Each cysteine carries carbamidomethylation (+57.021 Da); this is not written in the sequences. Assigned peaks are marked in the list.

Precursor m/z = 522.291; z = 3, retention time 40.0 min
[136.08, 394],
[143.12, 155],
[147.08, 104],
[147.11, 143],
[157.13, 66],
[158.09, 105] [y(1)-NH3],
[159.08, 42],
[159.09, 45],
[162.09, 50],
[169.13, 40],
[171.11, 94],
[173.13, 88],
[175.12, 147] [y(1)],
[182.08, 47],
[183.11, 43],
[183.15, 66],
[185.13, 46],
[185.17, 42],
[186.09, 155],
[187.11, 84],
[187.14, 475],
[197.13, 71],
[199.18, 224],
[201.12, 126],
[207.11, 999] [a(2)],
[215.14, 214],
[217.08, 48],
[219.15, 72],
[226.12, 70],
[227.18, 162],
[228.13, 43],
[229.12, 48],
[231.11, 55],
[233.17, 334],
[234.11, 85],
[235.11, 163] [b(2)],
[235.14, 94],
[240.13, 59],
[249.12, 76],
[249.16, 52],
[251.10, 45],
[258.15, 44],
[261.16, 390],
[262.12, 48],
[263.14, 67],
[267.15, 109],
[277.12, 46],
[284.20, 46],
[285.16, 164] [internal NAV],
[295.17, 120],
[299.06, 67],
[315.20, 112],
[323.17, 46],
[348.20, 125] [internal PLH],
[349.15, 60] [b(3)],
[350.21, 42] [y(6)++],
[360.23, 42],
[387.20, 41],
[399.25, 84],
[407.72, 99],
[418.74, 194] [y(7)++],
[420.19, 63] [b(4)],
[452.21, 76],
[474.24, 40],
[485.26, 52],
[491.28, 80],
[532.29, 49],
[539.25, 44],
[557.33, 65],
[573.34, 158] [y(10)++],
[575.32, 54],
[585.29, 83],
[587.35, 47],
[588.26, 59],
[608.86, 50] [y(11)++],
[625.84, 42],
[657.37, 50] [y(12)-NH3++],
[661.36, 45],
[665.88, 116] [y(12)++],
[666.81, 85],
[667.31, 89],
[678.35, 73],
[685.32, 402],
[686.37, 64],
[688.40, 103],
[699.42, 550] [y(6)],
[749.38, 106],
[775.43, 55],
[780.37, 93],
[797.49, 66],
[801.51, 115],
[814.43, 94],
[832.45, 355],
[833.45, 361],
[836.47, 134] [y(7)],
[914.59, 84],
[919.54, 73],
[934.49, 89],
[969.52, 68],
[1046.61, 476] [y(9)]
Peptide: SFNAVPLHPNTVLR
Confidence: 99%
Matched intensity: 30% | Bonds covered: 7 of 13 | Order taken from the database: S1-F2, P6-L7, P9-L13

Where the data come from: Conditions of this sample: organism: mouse gut microbiome with Escherichia coli spike-in; material: feces peptides spiked with E. coli peptides; treatment: 13C-labeled E. coli peptide spike-in; dose: 2 atom% 13C. enzyme=trypsin. Spectra were recorded on Orbitrap Fusion using HCD fragmentation.